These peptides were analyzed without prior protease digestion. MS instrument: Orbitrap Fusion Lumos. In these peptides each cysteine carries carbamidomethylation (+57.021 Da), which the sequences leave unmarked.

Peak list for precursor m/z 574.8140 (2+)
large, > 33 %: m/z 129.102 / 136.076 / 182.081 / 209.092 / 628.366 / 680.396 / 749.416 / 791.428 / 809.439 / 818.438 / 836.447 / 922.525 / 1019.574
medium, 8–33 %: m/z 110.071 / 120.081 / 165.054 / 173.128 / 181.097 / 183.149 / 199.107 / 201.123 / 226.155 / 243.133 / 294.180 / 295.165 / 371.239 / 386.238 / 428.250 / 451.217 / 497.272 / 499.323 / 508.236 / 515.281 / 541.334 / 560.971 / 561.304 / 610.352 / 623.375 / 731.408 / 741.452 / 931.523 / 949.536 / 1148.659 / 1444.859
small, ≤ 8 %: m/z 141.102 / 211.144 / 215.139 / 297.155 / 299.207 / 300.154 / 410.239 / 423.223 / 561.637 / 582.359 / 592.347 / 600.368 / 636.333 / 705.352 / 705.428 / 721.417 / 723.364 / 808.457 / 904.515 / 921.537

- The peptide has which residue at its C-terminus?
  Y (tyrosine).

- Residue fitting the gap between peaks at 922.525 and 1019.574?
  The observed gap, 97.049, agrees with the residue mass of proline (P), 97.053.

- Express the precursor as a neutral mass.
  With 1.00728 as the proton mass, (m/z − 1.00728) × 2 = 1147.613 Da.

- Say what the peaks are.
  136.076 is imm. Y; 173.128 is LS-CO internal; 182.081 is y1; 183.149 is PI-CO internal; 199.107 is a2; 201.123 is LS internal; 209.092 is b2-H2O; 211.144 is PI internal; 215.139 is IE-CO internal; 243.133 is IE internal; 295.165 is y2; 299.207 is GKL internal; 300.154 is IEG internal; 386.238 is GKLS internal; 428.250 is IEGK internal; 451.217 is b4-H2O; 508.236 is b5-H2O; 623.375 is y5; 636.333 is b6-H2O; 680.396 is y6; 749.416 is b7-H2O; 791.428 is y7-H2O; 809.439 is y7; 836.447 is b8-H2O; 904.515 is y8-H2O; 922.525 is y8; 949.536 is b9-H2O; 1019.574 is y9

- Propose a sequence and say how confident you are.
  {"EPIEGKLSLY": "99%"}

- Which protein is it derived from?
  Intraflagellar transport protein 81 homolog (IFT81, Q8WYA0, Homo sapiens), residues 335 to 344.

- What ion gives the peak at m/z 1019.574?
  The ion y9 accounts for m/z 1019.574: the last 9 residues (PIEGKLSLY), charge 1+.

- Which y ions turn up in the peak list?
  y1, y2, y5, y6, y7, y8 and y9.

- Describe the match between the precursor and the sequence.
  Calculation gives m/z 574.8135, hence an error of +0.8 ppm.